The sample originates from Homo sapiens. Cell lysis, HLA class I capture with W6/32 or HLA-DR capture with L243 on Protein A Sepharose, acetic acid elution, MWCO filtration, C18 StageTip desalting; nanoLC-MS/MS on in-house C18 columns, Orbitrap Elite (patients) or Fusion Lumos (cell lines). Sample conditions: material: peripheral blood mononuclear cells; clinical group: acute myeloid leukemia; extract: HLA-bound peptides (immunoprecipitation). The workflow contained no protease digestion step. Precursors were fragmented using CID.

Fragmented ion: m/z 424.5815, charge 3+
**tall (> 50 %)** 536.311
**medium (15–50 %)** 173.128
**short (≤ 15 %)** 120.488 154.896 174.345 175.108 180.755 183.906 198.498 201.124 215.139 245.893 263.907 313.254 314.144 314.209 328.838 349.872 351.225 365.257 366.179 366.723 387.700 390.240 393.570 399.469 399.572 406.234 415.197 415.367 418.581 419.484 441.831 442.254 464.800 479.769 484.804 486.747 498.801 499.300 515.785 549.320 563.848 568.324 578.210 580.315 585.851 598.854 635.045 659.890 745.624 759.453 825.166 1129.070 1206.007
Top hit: TVLPEKRTATVG
Reliability: firm
Not ruled out: none in contention
Formula: C55H98N16O18; Precursor mass error: -1.4 ppm
Peaks accounted for: a2 173.128, y2 175.108, b2 201.124, b3 314.209, y7(2+) 366.723, prec-H2O(3+) 418.581, y9(2+) 479.769, b9(2+) 498.801, y10(2+) 536.311, b10(2+) 549.320, y11(2+) 585.851, b11(2+) 598.854